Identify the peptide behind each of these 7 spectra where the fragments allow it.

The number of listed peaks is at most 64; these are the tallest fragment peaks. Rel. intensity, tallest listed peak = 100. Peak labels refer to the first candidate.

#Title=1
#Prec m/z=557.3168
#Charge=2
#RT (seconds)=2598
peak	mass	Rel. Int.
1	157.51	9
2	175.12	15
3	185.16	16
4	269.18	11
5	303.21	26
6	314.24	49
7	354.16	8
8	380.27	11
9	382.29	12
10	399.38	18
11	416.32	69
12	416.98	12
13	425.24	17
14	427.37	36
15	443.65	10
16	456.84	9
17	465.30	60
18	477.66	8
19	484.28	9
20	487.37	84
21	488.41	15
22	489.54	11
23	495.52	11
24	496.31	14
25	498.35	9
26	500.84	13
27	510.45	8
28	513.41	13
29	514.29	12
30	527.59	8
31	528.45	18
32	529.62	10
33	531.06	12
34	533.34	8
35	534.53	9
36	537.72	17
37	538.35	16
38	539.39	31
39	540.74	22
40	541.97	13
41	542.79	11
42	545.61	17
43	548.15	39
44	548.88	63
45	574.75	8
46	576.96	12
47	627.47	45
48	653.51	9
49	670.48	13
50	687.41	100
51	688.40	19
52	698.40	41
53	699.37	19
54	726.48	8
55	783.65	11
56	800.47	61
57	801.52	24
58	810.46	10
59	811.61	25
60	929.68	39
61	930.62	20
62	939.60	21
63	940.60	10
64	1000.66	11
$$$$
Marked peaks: no ion series assigned
Proposed sequence: no reliable match
Precursor neutral mass: 1112.619 Da

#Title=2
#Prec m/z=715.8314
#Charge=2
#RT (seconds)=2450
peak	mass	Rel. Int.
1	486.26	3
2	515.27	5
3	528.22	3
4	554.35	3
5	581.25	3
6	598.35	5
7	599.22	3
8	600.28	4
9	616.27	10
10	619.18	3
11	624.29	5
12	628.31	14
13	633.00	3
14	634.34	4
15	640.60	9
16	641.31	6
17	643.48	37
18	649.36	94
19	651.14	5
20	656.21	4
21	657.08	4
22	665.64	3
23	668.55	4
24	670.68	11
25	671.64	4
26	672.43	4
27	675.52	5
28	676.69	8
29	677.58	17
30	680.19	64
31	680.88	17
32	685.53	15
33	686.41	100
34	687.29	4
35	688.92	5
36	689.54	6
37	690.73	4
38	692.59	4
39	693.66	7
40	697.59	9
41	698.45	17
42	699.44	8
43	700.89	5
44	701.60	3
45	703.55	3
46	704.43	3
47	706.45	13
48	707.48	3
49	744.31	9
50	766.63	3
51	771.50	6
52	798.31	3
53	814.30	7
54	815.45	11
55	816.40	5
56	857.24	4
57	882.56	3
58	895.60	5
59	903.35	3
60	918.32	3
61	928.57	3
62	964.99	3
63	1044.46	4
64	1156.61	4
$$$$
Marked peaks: no ion series assigned
Proposed sequence: unknown
Precursor neutral mass: 1429.648 Da

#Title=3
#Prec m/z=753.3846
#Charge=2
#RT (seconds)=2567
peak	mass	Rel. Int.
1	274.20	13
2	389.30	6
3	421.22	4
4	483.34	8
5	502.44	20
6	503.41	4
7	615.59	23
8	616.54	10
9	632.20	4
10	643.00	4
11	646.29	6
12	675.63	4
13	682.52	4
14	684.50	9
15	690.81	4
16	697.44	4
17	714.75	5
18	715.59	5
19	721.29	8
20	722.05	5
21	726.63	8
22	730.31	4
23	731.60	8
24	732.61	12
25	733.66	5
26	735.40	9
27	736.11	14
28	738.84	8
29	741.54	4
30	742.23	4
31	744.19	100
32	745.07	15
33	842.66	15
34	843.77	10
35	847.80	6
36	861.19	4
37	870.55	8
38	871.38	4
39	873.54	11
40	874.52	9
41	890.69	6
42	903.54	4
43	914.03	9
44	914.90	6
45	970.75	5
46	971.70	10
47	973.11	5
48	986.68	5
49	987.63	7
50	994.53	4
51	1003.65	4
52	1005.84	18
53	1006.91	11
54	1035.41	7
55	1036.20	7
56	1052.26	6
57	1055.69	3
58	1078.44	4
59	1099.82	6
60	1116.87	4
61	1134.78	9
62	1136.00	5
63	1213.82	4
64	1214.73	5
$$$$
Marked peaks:
* 274.20 = y2
* 389.30 = y3
* 502.44 = y4
* 615.59 = y5
* 842.66 = y7
* 1005.84 = y8
* 1134.78 = y9
* 483.34 = b4-H2O
* 646.29 = b5-H2O
* 873.54 = b7-H2O
* 986.68 = b8-H2O
* 1099.82 = b9-H2O
* 1214.73 = b10-H2O
* 744.19 = precursor-H2O(2+)
* 616.54 = y5 M+1
* 843.77 = y7 M+1
* 1006.91 = y8 M+1
Proposed sequence: Q[Deamidated]NQEYQVLLDVR (0.55); alternatively QN[Deamidated]QEYQVLLDVR (0.15); alternatively QNQ[Deamidated]EYQVLLDVR (0.15)
Precursor neutral mass: 1504.755 Da

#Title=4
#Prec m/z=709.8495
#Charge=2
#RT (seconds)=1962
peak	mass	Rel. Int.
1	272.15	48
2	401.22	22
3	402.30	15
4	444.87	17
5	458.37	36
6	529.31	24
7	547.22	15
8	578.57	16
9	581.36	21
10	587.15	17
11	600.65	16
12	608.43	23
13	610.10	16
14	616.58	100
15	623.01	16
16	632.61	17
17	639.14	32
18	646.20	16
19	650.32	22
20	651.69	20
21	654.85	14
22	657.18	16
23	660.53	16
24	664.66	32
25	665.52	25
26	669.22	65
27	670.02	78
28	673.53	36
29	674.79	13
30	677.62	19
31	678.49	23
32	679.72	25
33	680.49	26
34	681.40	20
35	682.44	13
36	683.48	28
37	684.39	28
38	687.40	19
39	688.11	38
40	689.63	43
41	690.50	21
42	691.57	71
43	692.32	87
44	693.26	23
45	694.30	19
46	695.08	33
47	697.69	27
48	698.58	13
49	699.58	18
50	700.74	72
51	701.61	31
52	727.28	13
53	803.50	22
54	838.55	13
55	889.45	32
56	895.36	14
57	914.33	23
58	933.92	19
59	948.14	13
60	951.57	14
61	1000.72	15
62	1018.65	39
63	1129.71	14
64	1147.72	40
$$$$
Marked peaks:
* 272.15 = y2
* 458.37 = y4
* 529.31 = y5
* 616.58 = y6
* 889.45 = y8
* 803.50 = b7
* 1147.72 = b11
* 1129.71 = b11-H2O
* 401.22 = y3 or b4
* 1000.72 = b10-H2O or y9-H2O
* 1018.65 = y9 or b10
* 700.74 = precursor-H2O(2+)
Proposed sequence: SVTLEC[Propionamide]VSAGEPR (0.65)
Precursor neutral mass: 1417.684 Da

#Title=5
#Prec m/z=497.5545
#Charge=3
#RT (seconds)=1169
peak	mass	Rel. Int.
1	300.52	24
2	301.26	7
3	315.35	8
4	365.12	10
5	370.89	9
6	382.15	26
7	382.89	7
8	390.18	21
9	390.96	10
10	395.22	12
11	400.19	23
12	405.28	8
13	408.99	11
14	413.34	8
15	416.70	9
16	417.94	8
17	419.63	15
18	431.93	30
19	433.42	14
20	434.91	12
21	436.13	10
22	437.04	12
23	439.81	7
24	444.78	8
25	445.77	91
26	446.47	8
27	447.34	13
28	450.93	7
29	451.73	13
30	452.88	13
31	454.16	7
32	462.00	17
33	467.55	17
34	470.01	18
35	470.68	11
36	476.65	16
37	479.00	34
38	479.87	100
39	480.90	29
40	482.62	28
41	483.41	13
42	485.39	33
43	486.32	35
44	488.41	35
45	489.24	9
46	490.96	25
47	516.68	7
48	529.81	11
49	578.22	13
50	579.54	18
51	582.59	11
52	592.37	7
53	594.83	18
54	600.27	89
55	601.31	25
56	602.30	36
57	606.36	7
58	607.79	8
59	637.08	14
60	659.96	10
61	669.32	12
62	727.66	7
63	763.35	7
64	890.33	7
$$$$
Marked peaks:
* 446.47 = y7(2+)
* 485.39 = b5
* 600.27 = b6
* 365.12 = b7(2+)
* 594.83 = b11(2+)
* 601.31 = b6 M+1
Proposed sequence: KNGGQDEENSEQR (0.40)
Precursor neutral mass: 1489.642 Da

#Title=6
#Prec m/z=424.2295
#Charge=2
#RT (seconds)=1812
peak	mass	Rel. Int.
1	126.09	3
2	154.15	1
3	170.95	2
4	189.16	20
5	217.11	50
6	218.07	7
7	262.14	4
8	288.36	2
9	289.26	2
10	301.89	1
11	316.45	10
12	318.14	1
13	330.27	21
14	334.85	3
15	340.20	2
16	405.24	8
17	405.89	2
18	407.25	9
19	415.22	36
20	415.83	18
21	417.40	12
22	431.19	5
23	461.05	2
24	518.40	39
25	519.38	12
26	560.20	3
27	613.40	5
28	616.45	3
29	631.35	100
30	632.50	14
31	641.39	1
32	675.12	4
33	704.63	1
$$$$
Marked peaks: no ion series assigned
Proposed sequence: not identified
Precursor neutral mass: 846.444 Da

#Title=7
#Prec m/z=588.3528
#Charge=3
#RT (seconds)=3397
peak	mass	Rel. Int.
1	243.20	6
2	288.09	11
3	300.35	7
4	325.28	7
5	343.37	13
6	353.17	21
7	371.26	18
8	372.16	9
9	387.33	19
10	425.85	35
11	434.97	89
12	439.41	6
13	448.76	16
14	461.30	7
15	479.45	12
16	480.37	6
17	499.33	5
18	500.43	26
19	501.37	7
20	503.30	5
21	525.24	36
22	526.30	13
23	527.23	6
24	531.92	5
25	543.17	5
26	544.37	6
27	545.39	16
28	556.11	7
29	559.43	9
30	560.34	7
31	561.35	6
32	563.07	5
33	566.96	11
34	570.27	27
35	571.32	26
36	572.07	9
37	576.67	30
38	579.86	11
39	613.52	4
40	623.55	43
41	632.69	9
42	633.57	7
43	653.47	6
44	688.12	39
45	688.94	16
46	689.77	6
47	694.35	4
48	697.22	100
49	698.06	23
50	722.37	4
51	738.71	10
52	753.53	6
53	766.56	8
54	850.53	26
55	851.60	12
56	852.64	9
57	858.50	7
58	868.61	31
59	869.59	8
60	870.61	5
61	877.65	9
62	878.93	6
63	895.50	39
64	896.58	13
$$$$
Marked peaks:
* 288.09 = y2
* 387.33 = y3
* 500.43 = y4
* 613.52 = y5
* 868.61 = y8
* 434.97 = y8(2+)
* 499.33 = y9(2+)
* 556.11 = y10(2+)
* 697.22 = y13(2+)
* 371.26 = b4
* 653.47 = b7
* 766.56 = b8
* 895.50 = b9
* 632.69 = b13(2+)
* 738.71 = b15(2+)
* 425.85 = y8-H2O(2+)
* 688.12 = y13-H2O(2+)
* 353.17 = b4-H2O
* 566.96 = b12-H2O(2+)
* 623.55 = b13-H2O(2+)
* 525.24 = b6 or b11(2+)
* 501.37 = y4 M+1
* 869.59 = y8 M+1
* 896.58 = b9 M+1
Proposed sequence: VGTIPGQLEPGTLIVIR (0.99)
Monoisotopic mass: 1762.0353 Da
Backbone bonds with an ion: 8 of 16
Precursor neutral mass: 1762.037 Da
Stretches of unproven order: V1-I4, P5-Q7, P10-T12, I16-R17

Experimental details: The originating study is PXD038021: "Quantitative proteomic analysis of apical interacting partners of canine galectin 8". This one is from Canis lupus familiaris. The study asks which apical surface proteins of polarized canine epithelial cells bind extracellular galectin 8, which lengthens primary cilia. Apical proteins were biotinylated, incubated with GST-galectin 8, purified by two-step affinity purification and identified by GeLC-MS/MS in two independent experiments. Experimental condition: treatment: GST-galectin 8 pull-down; extract: apical biotinylation and two-step affinity purification. The digesting enzyme was trypsin. Instrument and fragmentation method: LTQ Orbitrap Elite, CID. Expect fragment mass errors of up to 0.5 m/z.